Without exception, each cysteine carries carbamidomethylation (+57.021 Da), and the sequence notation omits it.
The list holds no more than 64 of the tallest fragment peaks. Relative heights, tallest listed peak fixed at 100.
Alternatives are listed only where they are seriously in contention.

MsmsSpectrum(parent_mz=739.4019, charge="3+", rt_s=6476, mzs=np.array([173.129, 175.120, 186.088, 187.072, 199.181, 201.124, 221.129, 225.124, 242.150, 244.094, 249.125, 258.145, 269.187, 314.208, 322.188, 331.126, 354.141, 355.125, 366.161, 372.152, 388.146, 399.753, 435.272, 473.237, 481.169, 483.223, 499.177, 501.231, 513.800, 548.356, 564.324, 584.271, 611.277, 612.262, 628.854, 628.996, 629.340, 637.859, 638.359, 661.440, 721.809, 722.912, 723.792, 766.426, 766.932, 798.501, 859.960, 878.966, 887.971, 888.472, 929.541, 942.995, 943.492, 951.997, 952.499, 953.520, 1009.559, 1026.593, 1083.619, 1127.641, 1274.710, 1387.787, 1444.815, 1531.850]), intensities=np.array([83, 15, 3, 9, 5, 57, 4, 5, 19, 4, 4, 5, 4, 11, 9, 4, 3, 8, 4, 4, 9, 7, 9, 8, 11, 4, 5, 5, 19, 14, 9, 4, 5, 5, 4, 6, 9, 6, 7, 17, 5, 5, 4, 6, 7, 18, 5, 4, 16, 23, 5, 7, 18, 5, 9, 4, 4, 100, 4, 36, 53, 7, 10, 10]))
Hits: {"SLIQGGESGIFTPMHLLLFR": "99%"}
Modifications: none
Formula: C102H162N26O27S
Monoisotopic mass: 2215.1823 Da
Precursor mass error: +0.7 ppm
Bond coverage: 16 of 19
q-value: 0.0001
Taxon: Chlamydomonas reinhardtii
Measured neutral mass: 2215.184 Da
Residues whose order the peaks leave open: S1-L2, G5-E7
Fragment assignments: y1 (175.120), y2 (322.188), y3 (435.272), y4 (548.356), y5 (661.440), y6 (798.501), y6 2+ (399.753), y7 (929.541), y8 (1026.593), y8 2+ (513.800), y9 (1127.641), y9 2+ (564.324), y10 (1274.710), y10 2+ (637.859), y11 (1387.787), y12 (1444.815), y12 2+ (722.912), y13 (1531.850), y13 2+ (766.426), y16 2+ (887.971), y17 2+ (951.997), b2 (201.124), b3 (314.208), y8-NH3 (1009.559), y10-H2O 2+ (628.854), y10-NH3 2+ (629.340), y16-H2O 2+ (878.966), y17-H2O 2+ (942.995), y17-NH3 2+ (943.492), a2 (173.129), QG internal (186.088), GE internal (187.072), FT-CO internal (221.129), IQ internal (242.150), GGE internal (244.094), FT internal (249.125), SGI internal (258.145), GGES internal (331.126), PMH internal (366.161), QGGE internal (372.152), y10 2+ 13C (638.359), y13 2+ 13C (766.932), y16 2+ 13C (888.472), y17 2+ 13C (952.499)

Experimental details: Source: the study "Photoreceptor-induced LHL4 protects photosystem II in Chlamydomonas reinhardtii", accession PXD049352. The sample was prepared from Chlamydomonas reinhardtii. The proteins had been digested by trypsin. The mass spectrometer was Orbitrap Exploris 480.